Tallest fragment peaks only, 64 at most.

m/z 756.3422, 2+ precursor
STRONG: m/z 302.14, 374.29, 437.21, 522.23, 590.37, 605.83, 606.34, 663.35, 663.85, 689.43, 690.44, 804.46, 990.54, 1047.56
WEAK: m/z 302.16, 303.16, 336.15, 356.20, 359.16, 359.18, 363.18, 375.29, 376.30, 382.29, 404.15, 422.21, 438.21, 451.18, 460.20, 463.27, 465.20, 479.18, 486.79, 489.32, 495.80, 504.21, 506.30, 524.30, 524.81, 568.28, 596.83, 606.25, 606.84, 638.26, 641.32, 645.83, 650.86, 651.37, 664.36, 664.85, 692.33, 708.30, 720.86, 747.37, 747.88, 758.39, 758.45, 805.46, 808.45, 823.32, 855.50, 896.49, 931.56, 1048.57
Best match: ADDYGWDVTDARK (prob. 99%)
Modified residues: none; Mass error: +0.7 ppm; Intensity explained: 61%; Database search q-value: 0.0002; Protein: Elongation factor 2 (EFT1, P32324)
Fragment ions: y3 +ARK = 374.29; y4 +D = 489.32; y5 +T = 590.37; y6 +V = 689.43; y7 +D = 804.46; y8 +W = 990.54; y8(2+) = 495.80; y9 +G = 1047.56; y9(2+) = 524.30; y10(2+) +Y = 605.83; y11(2+) +D = 663.35; y12(2+) +D = 720.86; b3 +ADD = 302.14; b4 +Y = 465.20; b5 +G = 522.23; b6 +W = 708.30; b7 +D = 823.32; b5-H2O = 504.21; a4 = 437.21; precursor-H2O(2+) = 747.37; y6+i = 690.44; y7+i = 805.46; y9+i = 1048.57

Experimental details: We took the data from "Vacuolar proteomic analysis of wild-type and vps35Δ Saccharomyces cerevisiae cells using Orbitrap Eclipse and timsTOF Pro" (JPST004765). Sample organism: Saccharomyces cerevisiae. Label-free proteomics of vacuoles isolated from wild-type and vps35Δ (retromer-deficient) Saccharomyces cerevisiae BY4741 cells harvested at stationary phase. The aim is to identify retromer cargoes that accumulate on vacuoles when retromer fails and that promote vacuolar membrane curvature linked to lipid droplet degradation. Proteins were cut into peptides with trypsin. Fragment masses are of low resolution, good to about 0.5 m/z.